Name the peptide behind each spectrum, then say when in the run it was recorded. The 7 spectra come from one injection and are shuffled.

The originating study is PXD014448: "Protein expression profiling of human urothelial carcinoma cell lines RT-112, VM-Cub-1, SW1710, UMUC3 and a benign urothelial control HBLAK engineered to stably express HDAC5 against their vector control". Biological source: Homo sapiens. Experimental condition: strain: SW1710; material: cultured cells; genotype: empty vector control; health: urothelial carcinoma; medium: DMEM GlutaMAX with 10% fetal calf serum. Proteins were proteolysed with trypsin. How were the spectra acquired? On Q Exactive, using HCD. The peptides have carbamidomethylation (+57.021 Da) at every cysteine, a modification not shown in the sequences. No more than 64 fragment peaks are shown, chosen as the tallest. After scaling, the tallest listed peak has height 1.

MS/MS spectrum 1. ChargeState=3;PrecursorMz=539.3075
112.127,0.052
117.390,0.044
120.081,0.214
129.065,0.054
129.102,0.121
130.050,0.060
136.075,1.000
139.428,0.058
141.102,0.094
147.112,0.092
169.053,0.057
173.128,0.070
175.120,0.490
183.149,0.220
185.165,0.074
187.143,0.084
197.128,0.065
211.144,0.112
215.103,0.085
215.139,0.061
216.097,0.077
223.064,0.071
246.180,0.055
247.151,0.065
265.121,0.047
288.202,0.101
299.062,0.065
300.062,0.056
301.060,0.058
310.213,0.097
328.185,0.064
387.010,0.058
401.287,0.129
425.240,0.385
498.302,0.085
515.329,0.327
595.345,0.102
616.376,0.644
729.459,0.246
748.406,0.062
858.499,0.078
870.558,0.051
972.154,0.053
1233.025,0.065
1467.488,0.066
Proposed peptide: APLVDVYELTNLLR
How sure: 99%
Marked peaks: [(136.075, "imm. Y"), (141.102, "a2"), (175.120, "y1"), (183.149, "PL-CO internal"), (187.143, "LT-CO internal"), (197.128, "LT-H2O internal"), (211.144, "PL internal"), (215.103, "VD internal"), (215.139, "LT internal"), (216.097, "TN internal"), (288.202, "y2"), (310.213, "PLV internal"), (328.185, "LVD internal"), (401.287, "y3"), (425.240, "PLVD internal"), (498.302, "y4-NH3"), (515.329, "y4"), (595.345, "b6"), (616.376, "y5"), (729.459, "y6"), (858.499, "y7")]
RT: 118.5 min

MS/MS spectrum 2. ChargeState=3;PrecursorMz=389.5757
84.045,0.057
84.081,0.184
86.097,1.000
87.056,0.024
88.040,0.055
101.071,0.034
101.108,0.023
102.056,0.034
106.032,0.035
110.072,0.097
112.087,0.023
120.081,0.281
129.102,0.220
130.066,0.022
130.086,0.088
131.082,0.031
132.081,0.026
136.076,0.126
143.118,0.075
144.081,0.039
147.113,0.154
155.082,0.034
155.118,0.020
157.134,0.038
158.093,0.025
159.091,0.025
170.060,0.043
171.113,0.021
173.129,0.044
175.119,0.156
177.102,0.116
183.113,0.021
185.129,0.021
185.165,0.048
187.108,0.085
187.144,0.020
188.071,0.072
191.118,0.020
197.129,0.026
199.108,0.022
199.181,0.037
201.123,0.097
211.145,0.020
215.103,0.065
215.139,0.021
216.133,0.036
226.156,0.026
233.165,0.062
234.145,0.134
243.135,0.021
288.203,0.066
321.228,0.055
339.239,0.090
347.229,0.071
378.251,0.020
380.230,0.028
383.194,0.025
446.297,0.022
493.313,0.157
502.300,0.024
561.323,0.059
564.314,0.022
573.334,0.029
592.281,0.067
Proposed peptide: KPIPGIDVLSK
How sure: 99%
Marked peaks: [(84.081, "imm. K-NH3"), (86.097, "imm. L/I"), (88.040, "imm. D"), (101.108, "a1"), (129.102, "y1-H2O"), (130.086, "y1-NH3"), (143.118, "GI-CO internal"), (147.113, "y1"), (155.082, "PG internal"), (171.113, "GI internal"), (173.129, "LS-CO internal"), (183.113, "LS-H2O internal"), (187.108, "DV-CO internal"), (201.123, "LS internal"), (211.145, "PI internal"), (215.103, "DV internal"), (215.139, "y4-NH3^2+"), (216.133, "y2-H2O"), (226.156, "b2"), (234.145, "y2"), (321.228, "b3-H2O"), (339.239, "b3"), (347.229, "y3"), (383.194, "PGID internal"), (446.297, "y4"), (493.313, "b5"), (502.300, "b10-NH3^2+"), (561.323, "y5")]
RT: 33.4 min

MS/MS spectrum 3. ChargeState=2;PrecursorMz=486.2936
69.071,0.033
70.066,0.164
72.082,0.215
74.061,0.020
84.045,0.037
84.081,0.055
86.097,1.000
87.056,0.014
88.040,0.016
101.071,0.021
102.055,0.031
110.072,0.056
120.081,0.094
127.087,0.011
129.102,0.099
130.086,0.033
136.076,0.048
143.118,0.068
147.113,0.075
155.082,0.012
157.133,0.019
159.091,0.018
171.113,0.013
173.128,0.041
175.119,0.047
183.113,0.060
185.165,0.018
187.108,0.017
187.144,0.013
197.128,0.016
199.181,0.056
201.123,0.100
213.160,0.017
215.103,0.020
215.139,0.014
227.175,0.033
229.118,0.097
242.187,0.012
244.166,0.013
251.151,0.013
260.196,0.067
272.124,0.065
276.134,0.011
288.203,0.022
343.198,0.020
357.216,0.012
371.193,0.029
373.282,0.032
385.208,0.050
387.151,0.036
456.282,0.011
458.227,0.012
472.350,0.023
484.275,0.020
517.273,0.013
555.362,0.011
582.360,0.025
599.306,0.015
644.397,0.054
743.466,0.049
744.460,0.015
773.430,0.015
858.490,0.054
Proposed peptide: IDVGDVILK
How sure: 99%
Marked peaks: [(72.082, "imm. V"), (84.081, "imm. K-NH3"), (86.097, "imm. L/I"), (88.040, "imm. D"), (129.102, "y1-H2O"), (130.086, "y1-NH3"), (147.113, "y1"), (185.165, "VI-CO internal"), (187.108, "DV-CO internal"), (199.181, "IL-CO internal"), (201.123, "a2"), (213.160, "VI internal"), (215.103, "DV internal"), (227.175, "IL internal"), (229.118, "b2"), (242.187, "y2-H2O"), (260.196, "y2"), (272.124, "DVG internal"), (357.216, "a4"), (371.193, "VGDV internal"), (373.282, "y3"), (385.208, "b4"), (387.151, "DVGD internal"), (472.350, "y4"), (599.306, "b6"), (644.397, "y6"), (743.466, "y7"), (858.490, "y8")]
RT: 61.0 min

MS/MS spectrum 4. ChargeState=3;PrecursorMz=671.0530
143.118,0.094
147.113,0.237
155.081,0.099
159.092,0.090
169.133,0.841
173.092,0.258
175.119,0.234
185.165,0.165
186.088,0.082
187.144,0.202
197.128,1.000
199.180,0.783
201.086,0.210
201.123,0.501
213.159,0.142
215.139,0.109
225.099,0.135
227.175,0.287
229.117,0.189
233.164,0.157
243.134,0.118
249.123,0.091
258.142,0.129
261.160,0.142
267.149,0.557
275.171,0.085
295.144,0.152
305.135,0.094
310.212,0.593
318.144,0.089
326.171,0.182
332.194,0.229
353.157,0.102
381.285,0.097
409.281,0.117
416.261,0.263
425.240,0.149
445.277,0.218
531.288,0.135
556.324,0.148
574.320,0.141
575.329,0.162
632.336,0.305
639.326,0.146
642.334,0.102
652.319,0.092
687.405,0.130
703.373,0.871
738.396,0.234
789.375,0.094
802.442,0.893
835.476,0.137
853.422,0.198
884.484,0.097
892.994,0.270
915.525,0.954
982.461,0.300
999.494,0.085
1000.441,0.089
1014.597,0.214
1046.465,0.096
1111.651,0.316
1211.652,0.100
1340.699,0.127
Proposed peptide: IIDTSLTRDPLVIELGQK
How sure: 99%
Marked peaks: [(147.113, "y1"), (199.180, "a2"), (227.175, "b2"), (258.142, "y2-NH3"), (275.171, "y2"), (310.212, "PLV internal"), (332.194, "y3"), (425.240, "b4-H2O"), (445.277, "y4"), (556.324, "y10^2+"), (574.320, "y5"), (687.405, "y6"), (835.476, "y15^2+"), (884.484, "y16-NH3^2+"), (892.994, "y16^2+")]
Another precursor seems to contribute: DIPVLVATDVAAR (2+, m/z 670.39): y1 175.119, b2 229.117, b3 326.171, y4 416.261, y5 531.288, y6 632.336, y7 703.373, y8 802.442, y9 915.525, y10 1014.597, y11 1111.651
RT: 84.8 min

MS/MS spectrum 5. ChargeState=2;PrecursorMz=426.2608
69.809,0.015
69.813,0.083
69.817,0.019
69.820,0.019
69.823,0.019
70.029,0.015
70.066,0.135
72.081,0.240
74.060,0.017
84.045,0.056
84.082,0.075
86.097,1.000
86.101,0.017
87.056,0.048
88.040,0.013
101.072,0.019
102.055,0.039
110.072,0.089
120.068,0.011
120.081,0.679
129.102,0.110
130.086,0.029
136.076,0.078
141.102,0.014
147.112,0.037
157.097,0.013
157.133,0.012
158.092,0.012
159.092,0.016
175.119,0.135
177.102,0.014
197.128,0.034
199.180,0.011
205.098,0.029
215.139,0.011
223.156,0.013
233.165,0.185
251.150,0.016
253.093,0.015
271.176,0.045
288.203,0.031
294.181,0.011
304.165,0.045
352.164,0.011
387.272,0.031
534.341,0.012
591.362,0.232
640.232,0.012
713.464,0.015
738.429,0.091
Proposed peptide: LFGFVLR
How sure: 99%
Marked peaks: [(72.081, "imm. V"), (86.097, "imm. L/I"), (120.081, "imm. F"), (158.092, "y1-NH3"), (175.119, "y1"), (177.102, "FG-CO internal"), (205.098, "FG internal"), (233.165, "a2"), (271.176, "y2-NH3"), (288.203, "y2"), (304.165, "GFV internal"), (352.164, "FGF internal"), (387.272, "y3"), (534.341, "y4"), (591.362, "y5"), (738.429, "y6")]
RT: 74.8 min

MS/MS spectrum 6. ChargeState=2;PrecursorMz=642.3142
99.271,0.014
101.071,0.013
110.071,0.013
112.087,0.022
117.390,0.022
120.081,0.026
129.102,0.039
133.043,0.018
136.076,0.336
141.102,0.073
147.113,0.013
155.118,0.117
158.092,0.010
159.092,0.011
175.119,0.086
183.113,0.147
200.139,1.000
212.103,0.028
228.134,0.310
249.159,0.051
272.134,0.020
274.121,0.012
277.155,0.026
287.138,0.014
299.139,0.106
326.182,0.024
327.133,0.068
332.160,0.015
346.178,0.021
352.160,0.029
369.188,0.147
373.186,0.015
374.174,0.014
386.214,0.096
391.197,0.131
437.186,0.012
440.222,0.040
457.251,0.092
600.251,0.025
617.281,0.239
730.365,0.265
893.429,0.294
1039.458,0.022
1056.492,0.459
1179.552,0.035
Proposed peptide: NIYYLCAPNR
How sure: 99%
Marked peaks: [(112.087, "imm. R-NH3"), (133.043, "imm. C(cam)"), (136.076, "imm. Y"), (158.092, "y1-NH3"), (175.119, "y1"), (200.139, "a2"), (212.103, "PN internal"), (228.134, "b2"), (249.159, "IY-CO internal"), (272.134, "y2-NH3"), (274.121, "LC internal"), (277.155, "IY internal"), (299.139, "YY-CO internal"), (327.133, "YY internal"), (369.188, "y3-NH3"), (373.186, "b3-H2O"), (374.174, "b3-NH3"), (386.214, "y3"), (391.197, "b3"), (437.186, "YLC internal"), (440.222, "y4-NH3"), (457.251, "y4"), (600.251, "y5-NH3"), (617.281, "y5"), (730.365, "y6"), (893.429, "y7"), (1039.458, "y8-NH3"), (1056.492, "y8")]
RT: 35.0 min

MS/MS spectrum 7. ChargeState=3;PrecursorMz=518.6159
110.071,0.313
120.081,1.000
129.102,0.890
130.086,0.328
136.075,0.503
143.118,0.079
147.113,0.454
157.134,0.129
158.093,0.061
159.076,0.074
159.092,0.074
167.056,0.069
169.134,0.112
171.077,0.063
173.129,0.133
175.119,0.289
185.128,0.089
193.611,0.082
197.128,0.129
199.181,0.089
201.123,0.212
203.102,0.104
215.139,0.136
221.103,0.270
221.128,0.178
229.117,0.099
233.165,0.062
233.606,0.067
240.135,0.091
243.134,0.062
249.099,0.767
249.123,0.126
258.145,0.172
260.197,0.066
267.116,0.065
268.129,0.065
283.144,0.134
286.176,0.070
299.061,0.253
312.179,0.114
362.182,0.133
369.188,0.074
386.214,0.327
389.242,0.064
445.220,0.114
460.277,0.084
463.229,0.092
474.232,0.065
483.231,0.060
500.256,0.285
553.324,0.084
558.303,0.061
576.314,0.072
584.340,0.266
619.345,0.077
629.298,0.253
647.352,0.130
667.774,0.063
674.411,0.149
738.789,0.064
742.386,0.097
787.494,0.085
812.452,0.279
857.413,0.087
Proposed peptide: KGVEGLIDIENPNR
How sure: 99%
Marked peaks: [(158.093, "y1-NH3"), (175.119, "y1"), (193.611, "y3^2+"), (369.188, "y3-NH3"), (386.214, "y3"), (483.231, "y4-NH3"), (500.256, "y4"), (584.340, "b6"), (629.298, "y5"), (742.386, "y6"), (812.452, "b8"), (857.413, "y7")]
RT: 39.8 min